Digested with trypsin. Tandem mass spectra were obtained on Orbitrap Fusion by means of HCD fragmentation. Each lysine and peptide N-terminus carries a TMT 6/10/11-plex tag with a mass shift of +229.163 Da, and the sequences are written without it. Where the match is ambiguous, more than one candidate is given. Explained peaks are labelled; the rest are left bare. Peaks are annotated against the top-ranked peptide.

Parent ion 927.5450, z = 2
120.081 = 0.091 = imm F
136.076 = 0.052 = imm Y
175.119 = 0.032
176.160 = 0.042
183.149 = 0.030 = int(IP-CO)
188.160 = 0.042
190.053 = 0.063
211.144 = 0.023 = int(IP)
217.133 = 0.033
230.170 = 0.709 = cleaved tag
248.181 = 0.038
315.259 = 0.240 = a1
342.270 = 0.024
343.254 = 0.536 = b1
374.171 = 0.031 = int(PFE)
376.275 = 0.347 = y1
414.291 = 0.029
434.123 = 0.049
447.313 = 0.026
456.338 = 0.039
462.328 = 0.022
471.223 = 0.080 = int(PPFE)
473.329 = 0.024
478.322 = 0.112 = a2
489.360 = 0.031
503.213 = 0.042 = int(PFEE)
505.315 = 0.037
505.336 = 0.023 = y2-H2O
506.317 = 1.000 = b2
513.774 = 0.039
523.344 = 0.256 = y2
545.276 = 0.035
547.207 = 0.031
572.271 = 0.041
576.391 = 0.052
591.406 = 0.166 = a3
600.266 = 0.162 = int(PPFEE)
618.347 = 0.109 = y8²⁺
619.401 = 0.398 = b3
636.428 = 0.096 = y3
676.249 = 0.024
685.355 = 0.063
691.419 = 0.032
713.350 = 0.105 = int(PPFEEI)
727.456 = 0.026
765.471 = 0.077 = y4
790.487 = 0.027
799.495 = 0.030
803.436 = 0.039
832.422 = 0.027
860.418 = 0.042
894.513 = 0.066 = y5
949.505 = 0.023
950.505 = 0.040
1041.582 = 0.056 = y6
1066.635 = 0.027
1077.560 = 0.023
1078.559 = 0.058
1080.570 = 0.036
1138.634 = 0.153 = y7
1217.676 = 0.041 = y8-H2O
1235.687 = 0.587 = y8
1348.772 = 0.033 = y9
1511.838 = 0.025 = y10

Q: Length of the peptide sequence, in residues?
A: 11 residues in total.

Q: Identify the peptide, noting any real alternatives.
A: IYIPPFEEIFK (prob. 99%)

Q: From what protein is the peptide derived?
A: Pre-mRNA-splicing factor CWC22 homolog (ncm, Q9VJ87), residues 776 to 786.

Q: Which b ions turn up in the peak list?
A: b1, b2 and b3.

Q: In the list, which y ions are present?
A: y1, y2, y3, y4, y5, y6, y7, y8, y9 and y10.